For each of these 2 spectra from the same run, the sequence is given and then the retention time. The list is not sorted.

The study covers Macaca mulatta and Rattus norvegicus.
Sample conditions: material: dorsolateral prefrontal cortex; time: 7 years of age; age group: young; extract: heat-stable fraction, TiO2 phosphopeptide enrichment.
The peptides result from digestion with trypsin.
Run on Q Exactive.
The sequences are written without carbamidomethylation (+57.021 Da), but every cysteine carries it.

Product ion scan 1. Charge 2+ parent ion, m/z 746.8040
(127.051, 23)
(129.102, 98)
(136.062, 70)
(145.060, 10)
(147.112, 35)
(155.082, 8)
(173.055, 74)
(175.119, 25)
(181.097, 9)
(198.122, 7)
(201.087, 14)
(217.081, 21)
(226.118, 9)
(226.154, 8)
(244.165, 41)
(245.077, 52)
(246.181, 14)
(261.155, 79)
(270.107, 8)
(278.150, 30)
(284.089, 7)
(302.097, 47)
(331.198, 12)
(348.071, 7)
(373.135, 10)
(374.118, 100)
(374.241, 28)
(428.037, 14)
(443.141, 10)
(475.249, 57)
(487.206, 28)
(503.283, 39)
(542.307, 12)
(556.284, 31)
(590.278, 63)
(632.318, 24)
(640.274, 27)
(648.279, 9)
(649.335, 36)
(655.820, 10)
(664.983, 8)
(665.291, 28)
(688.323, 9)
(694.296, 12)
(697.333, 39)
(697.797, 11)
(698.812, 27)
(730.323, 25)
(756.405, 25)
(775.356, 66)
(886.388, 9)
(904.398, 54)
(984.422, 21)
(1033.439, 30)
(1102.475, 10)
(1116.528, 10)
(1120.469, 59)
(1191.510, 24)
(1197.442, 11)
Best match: GDEASEEGQN(+0.98)GSSPK - very strong, 99%
Explained peaks: 129.102 y1-H2O+ | 145.060 a2+ | 147.112 y1+ | 173.055 b2+ | 226.154 y2-H2O+ | 244.165 y2+ | 284.089 b3-H2O+ | 302.097 b3+ | 331.198 y3+ | 373.135 b4+ | 475.249 y5+ | 590.278 y6+ | 775.356 y8+ | 886.388 y9-H2O+ | 904.398 y9+ | 1033.439 y10+ | 1120.469 y11+ | 1191.510 y12+
Retention time: 21.3 min

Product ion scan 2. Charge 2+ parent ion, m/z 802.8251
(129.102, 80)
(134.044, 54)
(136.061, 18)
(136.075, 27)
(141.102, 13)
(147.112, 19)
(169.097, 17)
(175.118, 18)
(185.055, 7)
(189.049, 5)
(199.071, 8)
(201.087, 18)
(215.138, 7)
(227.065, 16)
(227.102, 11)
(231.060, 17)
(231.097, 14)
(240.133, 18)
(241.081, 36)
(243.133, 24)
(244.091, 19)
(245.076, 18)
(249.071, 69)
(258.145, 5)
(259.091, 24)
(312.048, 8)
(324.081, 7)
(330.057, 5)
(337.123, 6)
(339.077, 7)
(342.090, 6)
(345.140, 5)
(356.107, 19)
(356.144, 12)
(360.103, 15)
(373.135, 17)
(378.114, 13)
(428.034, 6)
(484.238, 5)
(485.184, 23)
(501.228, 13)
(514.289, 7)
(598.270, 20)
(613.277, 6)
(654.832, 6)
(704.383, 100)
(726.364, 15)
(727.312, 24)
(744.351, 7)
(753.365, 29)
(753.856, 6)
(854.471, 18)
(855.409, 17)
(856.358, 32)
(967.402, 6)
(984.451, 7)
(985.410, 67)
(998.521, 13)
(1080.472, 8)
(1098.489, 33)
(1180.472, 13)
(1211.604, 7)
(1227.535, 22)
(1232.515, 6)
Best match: GDAEKPEEELEEDD - very strong, 99%
Explained peaks: 134.044 y1+ | 231.060 y2-H2O+ | 244.091 b3+ | 249.071 y2+ | 345.140 a4+ | 356.144 internal PEE | 360.103 y3-H2O+ | 373.135 b4+ | 378.114 y3+ | 484.238 internal EKPE | 485.184 internal PEEE | 501.228 b5+ | 598.270 internal PEEEL | 727.312 internal PEEELE | 856.358 b8+ | 967.402 b9-H2O+ | 985.410 b9+ | 1080.472 b10-H2O+ | 1098.489 b10+ | 1227.535 b11+ | 1232.515 y10+
Retention time: 54.3 min